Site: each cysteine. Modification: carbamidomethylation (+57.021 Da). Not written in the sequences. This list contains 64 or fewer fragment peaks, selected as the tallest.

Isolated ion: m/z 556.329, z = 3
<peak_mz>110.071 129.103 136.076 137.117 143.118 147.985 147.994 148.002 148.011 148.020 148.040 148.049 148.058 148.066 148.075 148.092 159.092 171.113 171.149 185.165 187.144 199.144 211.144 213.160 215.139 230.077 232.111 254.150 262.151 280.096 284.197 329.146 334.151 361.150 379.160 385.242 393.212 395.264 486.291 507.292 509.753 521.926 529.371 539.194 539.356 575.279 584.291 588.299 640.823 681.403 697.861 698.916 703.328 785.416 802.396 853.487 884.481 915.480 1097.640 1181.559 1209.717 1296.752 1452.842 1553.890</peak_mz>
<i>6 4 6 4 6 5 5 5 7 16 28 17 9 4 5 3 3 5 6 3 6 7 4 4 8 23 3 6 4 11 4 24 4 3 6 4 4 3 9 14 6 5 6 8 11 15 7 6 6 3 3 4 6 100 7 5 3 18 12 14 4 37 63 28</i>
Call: no confident match
Neutral mass: 1665.965 Da

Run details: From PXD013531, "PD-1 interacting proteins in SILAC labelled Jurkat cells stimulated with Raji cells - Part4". The sample under study is from Homo sapiens. Experimental condition: strain: Jurkat T cells with heavy-labelled Raji B cells; material: PD-1-OST affinity-purified complexes from cell lysate; extract: Strep-Tactin affinity purification. The protein sample was treated with trypsin for digestion. Recorded on Orbitrap Fusion Lumos. These are deconvoluted peaks, so an ion of higher charge, the precursor included, can appear at its 1+ m/z.